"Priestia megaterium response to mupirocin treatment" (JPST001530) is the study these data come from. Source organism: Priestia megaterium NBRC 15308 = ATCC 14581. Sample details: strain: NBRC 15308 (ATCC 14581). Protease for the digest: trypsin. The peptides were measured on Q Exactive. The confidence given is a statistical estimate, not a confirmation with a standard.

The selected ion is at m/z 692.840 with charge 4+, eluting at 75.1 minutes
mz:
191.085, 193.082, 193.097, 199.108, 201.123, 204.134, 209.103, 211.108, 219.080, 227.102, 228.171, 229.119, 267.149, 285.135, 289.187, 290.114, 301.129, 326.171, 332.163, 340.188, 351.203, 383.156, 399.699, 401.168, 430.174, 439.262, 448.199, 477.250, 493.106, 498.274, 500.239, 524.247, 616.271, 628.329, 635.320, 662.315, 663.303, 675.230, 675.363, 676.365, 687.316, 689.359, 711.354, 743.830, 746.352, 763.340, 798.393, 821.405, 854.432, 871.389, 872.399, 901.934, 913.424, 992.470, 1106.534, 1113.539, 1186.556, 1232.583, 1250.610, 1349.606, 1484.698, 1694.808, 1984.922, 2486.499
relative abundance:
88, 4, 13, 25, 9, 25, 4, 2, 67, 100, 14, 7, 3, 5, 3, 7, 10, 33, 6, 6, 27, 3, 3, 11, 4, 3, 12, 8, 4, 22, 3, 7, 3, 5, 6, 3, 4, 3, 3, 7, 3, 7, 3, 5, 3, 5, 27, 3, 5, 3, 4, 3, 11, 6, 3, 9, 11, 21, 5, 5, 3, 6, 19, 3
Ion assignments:
204.134 y2 +GK
351.203 y3 +F
498.274 y4 +F
798.393 y6 +YH
399.699 y6++
913.424 y7 +D
1113.539 y9 +TV
1250.610 y10 +H
1484.698 y12 +YA
992.470 y17++
219.080 b2 +SM
332.163 b3 +L
1232.583 y10-H2O
1694.808 y14-H2O
191.085 a2
199.108 int. PE-CO
201.123 int. TV
209.103 int. AH
211.108 int. EV-H2O
227.102 int. PE
228.171 int. VK
229.119 int. EV
285.135 int. HF
301.129 int. YH
326.171 int. PEV
340.188 int. LPE
401.168 int. PSSE
448.199 int. YHF
500.239 int. PSSEV
663.303 int. PSSEVY
ID: SMLPEVKPSSEVYAHTVDYHFFGK (prob. 0.99)
Modified residues: none
Formula: C128H186N30O37S
Calculated monoisotopic mass: 2767.3316 Da
Matched intensity: 77%
Bond coverage: 11 of 23
Protein: Glycerol kinase (glpK, A0A0B6AVH6)
Precursor neutral mass: 2767.331 Da